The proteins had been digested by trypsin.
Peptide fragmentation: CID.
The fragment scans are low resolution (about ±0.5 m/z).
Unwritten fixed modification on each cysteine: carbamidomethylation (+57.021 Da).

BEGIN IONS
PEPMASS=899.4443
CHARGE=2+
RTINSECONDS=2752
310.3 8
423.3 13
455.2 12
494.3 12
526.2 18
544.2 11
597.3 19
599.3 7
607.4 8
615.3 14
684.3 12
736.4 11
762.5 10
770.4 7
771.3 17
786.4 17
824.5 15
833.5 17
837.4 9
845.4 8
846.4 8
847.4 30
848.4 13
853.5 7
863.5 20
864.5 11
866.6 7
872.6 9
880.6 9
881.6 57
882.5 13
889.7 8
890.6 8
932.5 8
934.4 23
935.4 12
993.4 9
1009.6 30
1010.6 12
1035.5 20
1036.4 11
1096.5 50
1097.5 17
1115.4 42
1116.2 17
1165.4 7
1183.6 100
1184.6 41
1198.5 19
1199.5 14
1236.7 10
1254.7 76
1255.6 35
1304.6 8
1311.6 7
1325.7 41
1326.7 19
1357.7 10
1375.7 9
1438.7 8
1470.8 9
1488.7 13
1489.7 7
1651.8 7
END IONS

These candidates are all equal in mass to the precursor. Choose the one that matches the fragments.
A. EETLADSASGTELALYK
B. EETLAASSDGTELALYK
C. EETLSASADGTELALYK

EETLAASSDGTELALYK, listed as B. Counting the matched b and y ions gives 15 for A, 19 for B and 14 for C.

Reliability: 0.98
Fragment assignments: [(310.3, "y2+"), (423.3, "y3+"), (494.3, "y4+"), (607.4, "y5+"), (736.4, "y6+"), (837.4, "y7+"), (1009.6, "y9+"), (1096.5, "y10+"), (1183.6, "y11+"), (1254.7, "y12+"), (1325.7, "y13+"), (1438.7, "y14+"), (770.4, "y15++"), (544.2, "b5+"), (615.3, "b6+"), (1304.6, "b13+"), (1375.7, "b14+"), (1488.7, "b15+"), (1236.7, "y12-H2O+"), (455.2, "b4-H2O+"), (526.2, "b5-H2O+"), (597.3, "b6-H2O+"), (684.3, "b7-H2O+"), (1357.7, "b14-H2O+"), (1470.8, "b15-H2O+"), (890.6, "parent-H2O++"), (1010.6, "y9+ M+1"), (1097.5, "y10+ M+1"), (1184.6, "y11+ M+1"), (1255.6, "y12+ M+1"), (1326.7, "y13+ M+1"), (1489.7, "b15+ M+1")]